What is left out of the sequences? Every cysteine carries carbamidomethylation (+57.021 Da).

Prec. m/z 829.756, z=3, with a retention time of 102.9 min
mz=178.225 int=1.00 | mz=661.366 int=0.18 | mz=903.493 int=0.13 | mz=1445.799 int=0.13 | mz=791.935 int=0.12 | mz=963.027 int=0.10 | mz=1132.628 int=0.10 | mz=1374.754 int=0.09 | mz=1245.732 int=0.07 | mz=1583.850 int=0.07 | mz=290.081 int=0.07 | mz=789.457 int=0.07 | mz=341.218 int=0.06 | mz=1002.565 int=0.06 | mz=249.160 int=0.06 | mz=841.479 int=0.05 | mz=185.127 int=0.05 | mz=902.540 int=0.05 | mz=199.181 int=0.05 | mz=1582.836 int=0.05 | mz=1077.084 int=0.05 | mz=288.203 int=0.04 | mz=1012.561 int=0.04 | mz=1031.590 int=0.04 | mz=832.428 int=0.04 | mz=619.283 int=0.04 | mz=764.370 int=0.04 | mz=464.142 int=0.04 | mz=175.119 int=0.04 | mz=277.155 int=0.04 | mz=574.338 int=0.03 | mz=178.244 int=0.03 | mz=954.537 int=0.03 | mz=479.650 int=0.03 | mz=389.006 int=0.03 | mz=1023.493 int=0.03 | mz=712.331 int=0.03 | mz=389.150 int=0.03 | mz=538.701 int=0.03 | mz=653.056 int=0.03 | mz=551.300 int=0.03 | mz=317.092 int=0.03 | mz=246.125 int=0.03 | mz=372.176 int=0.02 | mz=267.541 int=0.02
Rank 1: SSCEVGSVVHAEITEIKPFELR (confidence 0.99)
Elemental formula: C108H175N29O36S | Calculated mass: 2486.2475 Da | Explained intensity: 41%
Peak annotations:
661.37 → y5
1445.80 → y12
791.94 → y13(2+)
963.03 → y17(2+)
1132.63 → y9
1374.75 → y11
1245.73 → y10
1583.85 → y13+i
789.46 → y6
841.48 → y14(2+)
902.54 → y7
1582.84 → y13
1077.08 → y19(2+)
288.20 → y2
1012.56 → y18(2+)
1031.59 → y8
464.14 → b4
175.12 → y1
389.15 → CEV internal
317.09 → b3-H2O

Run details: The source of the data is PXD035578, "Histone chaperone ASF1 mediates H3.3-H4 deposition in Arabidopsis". The sample was taken from Arabidopsis thaliana. Conditions of this sample: strain: Col-0; method: IP-MS, 140 min gradient, Orbitrap. Protease used: trypsin. Spectra were acquired by HCD fragmentation.